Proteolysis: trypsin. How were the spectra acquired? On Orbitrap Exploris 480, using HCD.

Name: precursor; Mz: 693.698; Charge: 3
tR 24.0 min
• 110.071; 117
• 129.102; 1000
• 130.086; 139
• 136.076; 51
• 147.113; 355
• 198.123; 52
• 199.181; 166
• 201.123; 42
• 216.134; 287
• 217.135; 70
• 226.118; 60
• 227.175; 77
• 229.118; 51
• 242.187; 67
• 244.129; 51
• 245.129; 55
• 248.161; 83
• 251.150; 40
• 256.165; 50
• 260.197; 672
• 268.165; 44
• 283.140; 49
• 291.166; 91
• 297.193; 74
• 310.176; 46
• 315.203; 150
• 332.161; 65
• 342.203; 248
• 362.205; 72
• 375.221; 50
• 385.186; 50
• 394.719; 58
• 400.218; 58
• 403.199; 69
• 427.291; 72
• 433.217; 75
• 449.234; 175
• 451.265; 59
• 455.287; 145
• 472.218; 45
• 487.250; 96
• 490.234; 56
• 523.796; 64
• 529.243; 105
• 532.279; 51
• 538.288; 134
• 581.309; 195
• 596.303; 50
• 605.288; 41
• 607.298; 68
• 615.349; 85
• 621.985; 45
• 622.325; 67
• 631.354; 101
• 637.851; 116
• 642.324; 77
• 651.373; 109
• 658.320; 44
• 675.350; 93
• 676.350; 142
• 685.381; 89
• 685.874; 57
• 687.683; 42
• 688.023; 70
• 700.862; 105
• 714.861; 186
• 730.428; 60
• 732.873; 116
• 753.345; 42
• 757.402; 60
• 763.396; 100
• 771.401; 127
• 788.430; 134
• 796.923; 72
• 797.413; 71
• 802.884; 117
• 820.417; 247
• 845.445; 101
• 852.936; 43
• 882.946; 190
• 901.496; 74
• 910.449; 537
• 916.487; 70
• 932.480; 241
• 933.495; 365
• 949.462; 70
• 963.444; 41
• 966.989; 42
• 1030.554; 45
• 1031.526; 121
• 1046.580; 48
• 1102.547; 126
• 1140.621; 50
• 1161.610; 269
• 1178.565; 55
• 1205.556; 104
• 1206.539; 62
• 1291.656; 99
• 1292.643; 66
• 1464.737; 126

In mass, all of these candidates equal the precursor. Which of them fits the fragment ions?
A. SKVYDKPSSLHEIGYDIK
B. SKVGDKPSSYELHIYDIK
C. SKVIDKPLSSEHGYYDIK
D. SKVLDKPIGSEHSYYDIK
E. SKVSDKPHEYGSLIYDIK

Answer B: SKVGDKPSSYELHIYDIK. b and y ions with a match: 12 for A, 27 for B, 12 for C, 12 for D and 15 for E.

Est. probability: 99%
Peak annotations: 110.071 -> Imm-H, 129.102 -> y1-H2O, 130.086 -> y1-NH3, 136.076 -> Imm-Y, 147.113 -> y1, 198.123 -> b2-H2O, 201.123 -> DI-CO internal, 216.134 -> b2, 229.118 -> DI internal, 242.187 -> y2-H2O, 244.129 -> b5++, 251.150 -> LH internal, 260.197 -> y2, 297.193 -> b3-H2O, 315.203 -> b3, 375.221 -> y3, 394.719 -> y6++, 400.218 -> b8++, 451.265 -> y7++, 487.250 -> b5, 529.243 -> HIYD internal, 538.288 -> y4, 615.349 -> b6, 621.985 -> y16+++, 622.325 -> y16+++ M+1, 651.373 -> y5, 688.023 -> prec-NH3+++, 714.861 -> b13++, 732.873 -> y12++, 771.401 -> b14++, 788.430 -> y6, 796.923 -> y13++, 852.936 -> b15++, 882.946 -> y15++, 910.449 -> b16++, 932.480 -> y16++, 966.989 -> b17++, 1030.554 -> y8, 1031.526 -> b10-H2O, 1178.565 -> b11, 1291.656 -> b12, 1464.737 -> y12
Probably mixed in: LIDILKSNNETK, 2+, precursor 694.40. Ions: 227.175 -> b2, 248.161 -> y2, 342.203 -> b3, 455.287 -> b4, 605.288 -> y5, 820.417 -> y7, 933.495 -> y8, 1046.580 -> y9, 1140.621 -> b10, 1161.610 -> y10